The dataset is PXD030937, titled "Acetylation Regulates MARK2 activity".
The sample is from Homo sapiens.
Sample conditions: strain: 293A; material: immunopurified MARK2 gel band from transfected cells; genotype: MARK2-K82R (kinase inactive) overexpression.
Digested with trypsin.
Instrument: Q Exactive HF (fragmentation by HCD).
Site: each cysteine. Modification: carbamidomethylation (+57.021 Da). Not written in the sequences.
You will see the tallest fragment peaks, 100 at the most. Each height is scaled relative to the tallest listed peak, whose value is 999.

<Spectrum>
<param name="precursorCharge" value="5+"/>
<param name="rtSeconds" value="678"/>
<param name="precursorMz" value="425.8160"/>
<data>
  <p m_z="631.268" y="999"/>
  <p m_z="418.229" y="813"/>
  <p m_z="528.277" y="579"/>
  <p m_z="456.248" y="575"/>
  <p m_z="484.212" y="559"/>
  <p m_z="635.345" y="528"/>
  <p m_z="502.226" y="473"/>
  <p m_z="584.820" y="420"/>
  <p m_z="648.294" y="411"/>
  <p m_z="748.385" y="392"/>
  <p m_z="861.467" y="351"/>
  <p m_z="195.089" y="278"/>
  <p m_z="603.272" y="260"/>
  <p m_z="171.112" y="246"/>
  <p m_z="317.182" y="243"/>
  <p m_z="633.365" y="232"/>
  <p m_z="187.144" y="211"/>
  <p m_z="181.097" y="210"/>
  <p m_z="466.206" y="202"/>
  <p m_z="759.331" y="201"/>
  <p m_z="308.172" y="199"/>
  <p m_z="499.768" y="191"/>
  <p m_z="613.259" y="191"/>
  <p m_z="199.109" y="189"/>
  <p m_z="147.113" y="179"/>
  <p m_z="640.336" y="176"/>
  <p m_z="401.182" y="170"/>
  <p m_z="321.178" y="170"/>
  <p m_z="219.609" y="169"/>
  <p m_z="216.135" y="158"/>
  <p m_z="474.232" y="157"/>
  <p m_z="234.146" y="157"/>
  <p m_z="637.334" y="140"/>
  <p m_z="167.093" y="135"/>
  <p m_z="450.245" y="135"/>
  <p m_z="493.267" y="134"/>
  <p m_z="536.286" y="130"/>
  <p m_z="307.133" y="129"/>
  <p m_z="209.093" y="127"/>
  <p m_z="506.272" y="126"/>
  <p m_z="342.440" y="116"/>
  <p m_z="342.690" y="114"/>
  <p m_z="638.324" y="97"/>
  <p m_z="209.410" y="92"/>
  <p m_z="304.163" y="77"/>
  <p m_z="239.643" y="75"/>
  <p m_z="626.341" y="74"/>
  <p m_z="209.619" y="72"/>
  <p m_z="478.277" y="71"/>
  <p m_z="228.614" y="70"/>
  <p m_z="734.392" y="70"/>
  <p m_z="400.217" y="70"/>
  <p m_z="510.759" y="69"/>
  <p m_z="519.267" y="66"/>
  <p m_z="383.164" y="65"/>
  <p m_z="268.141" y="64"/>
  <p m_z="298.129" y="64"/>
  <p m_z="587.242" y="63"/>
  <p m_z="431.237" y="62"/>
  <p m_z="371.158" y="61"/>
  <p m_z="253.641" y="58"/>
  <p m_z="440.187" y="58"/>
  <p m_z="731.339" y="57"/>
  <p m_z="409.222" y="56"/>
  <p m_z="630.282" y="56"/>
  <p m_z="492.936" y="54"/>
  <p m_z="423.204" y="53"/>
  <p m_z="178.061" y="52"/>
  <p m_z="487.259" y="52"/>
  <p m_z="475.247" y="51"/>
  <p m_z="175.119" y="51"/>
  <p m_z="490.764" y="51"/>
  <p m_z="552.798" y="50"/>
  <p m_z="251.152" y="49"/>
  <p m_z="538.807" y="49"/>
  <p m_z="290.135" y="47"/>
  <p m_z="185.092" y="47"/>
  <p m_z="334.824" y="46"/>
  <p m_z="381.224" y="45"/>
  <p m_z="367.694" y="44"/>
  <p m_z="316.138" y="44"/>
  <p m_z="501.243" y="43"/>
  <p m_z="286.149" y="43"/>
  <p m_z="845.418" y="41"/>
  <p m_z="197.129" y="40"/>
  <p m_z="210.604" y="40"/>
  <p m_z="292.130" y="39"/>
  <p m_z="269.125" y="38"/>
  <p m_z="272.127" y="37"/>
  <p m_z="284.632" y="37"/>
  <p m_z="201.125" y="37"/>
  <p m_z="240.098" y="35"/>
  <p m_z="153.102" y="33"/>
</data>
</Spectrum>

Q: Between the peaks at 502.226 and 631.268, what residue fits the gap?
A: Here the gap is 129.042, a match for glutamate (E) with its residue mass of 129.043.

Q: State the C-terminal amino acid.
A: K, that is, lysine.

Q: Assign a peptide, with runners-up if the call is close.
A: ERDTEQPTLGHLDSKPSSK, 99%

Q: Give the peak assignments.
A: y1 = 147.113; int(GH-CO) = 167.093; int(LG) = 171.112; int(PT-H2O) = 181.097; int(PS) = 185.092; int(GH) = 195.089; int(PT) = 199.109; y4^2 = 209.619; y2-H2O = 216.135; y2 = 234.146; int(HL) = 251.152; b2-H2O = 268.141; b2-NH3 = 269.125; int(PSS) = 272.127; b2 = 286.149; b5-H2O^2 = 307.133; int(LGH) = 308.172; b5^2 = 316.138; y6^2 = 317.182; y3 = 321.178; b6-H2O^2 = 371.158; b3-H2O = 383.164; y4-H2O = 400.217; b3 = 401.182; int(TLGH) = 409.222; y4 = 418.229; y8^2 = 431.237; y13^3 = 456.248; a4 = 474.232; b4-H2O = 484.212; y9-H2O^2 = 490.764; y9^2 = 499.768; b4 = 502.226; int(PTLGH) = 506.272; y10-H2O^2 = 519.267; y10^2 = 528.277; y11^2 = 584.820; a5 = 603.272; b5-H2O = 613.259; y12-H2O^2 = 626.341; b5 = 631.268; y12^2 = 635.345; y7 = 748.385; b6 = 759.331; b15-H2O^2 = 845.418; y8 = 861.467

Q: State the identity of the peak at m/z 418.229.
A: Peak at m/z 418.229, assigned y4: the last 4 residues (PSSK), charge 1+.

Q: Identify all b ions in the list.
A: b2, b3, b4, b5 and b6.

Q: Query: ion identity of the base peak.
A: Peak at m/z 631.268, assigned b5: the first 5 residues (ERDTE), charge 1+.